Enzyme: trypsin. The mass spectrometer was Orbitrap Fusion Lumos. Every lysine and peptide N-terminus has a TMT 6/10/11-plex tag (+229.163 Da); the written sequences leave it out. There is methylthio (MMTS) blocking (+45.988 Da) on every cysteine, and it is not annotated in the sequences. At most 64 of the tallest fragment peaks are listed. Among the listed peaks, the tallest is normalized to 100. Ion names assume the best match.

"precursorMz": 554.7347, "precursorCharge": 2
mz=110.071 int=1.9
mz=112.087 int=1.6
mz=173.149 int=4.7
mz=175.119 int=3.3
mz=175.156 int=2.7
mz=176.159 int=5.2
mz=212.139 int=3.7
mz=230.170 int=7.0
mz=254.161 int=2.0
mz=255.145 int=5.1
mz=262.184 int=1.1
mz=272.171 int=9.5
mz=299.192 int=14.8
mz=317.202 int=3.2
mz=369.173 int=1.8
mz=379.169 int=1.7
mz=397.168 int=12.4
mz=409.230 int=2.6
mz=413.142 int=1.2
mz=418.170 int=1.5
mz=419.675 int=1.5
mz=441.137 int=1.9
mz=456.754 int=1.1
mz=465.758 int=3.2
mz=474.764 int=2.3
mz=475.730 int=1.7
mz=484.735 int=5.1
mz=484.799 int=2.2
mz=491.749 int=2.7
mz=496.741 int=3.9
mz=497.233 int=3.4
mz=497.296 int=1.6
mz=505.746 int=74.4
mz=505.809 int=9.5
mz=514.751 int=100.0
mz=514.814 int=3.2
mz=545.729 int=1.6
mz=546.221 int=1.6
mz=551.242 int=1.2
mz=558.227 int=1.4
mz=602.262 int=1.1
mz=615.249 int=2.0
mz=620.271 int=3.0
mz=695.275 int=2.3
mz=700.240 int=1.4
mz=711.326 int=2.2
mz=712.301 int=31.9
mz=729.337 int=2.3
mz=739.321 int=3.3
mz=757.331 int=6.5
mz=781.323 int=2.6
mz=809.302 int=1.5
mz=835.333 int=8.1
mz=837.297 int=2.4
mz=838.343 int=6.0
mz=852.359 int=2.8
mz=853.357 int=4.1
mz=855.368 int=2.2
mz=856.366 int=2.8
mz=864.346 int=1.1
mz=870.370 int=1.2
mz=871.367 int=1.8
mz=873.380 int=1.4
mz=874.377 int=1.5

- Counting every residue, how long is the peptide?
  Number of residues: 7.

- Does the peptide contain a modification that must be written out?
  Yes, the following: phosphorylation on S1.

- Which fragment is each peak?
  y1+ at 175.119 | y2+ at 272.171 | y3+ at 409.230 | y4+ at 558.227 | y5+ at 615.249 | y6+ at 712.301 | b1+ at 397.168 | b3+ at 551.242 | b4+ at 700.240 | b5+ at 837.297 | y2-H2O+ at 254.161 | y2-NH3+ at 255.145 | y6-NH3+ at 695.275 | b4-H3PO4+ at 602.262 | b5-H3PO4+ at 739.321 | a1+ at 369.173 | a5+ at 809.302 | prec-H3PO4++ at 505.746 | prec-H2O++ at 545.729 | prec-NH3++ at 546.221 | int PGCH at 441.137 | immonium H at 110.071 | immonium R-NH3 at 112.087 | tag ion at 230.170

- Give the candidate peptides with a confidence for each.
  S[Phospho]PGCHPR
Match probability: 0.99

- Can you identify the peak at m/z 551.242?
  The ion b3+ accounts for m/z 551.242: the first 3 residues (SPG), charge 1+.

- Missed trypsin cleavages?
  No site was missed.

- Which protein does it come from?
  Zinc finger protein 768 (Znf768, Q8R0T2), residues 128 to 134; it is shared, with other genes numbering 1.

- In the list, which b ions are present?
  b1, b3, b4 and b5.